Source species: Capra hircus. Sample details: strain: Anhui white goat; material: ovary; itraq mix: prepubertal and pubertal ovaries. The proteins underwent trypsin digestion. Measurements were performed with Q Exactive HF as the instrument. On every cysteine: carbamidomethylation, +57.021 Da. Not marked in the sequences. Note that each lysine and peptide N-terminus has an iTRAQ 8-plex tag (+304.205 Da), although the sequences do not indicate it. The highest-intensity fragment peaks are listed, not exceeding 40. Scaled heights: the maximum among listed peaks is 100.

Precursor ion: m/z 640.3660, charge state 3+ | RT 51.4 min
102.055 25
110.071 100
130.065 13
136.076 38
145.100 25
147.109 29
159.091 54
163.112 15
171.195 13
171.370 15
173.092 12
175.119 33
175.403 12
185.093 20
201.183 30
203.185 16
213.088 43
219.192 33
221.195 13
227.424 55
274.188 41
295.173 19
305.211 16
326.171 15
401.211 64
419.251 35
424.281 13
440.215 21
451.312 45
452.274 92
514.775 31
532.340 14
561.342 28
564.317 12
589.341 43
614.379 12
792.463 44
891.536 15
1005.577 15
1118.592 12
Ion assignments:
- y1, 175.119
- y2, 274.188
- y6, 792.463
- y7, 891.536
- y8, 1005.577
- b1, 452.274
- b2, 589.341
- b2^2, 295.173
- b4^2, 401.211
- b6^2, 514.775
- b7^2, 564.317
- a1, 424.281
- a2, 561.342
- internal-PD-CO, 185.093
- internal-PD, 213.088
- internal-PDI, 326.171
- internal-PDIN, 440.215
- immonium E, 102.055
- immonium H, 110.071
- immonium Y, 136.076
- cleaved tag, 305.211
Hits:
- FHPDINVYIIEVR | strong, 90%
Modifications: only the fixed ones | Precursor mass error: +7.4 ppm | Share of listed intensity explained: 62% | Backbone bonds with an ion: 8 of 12 | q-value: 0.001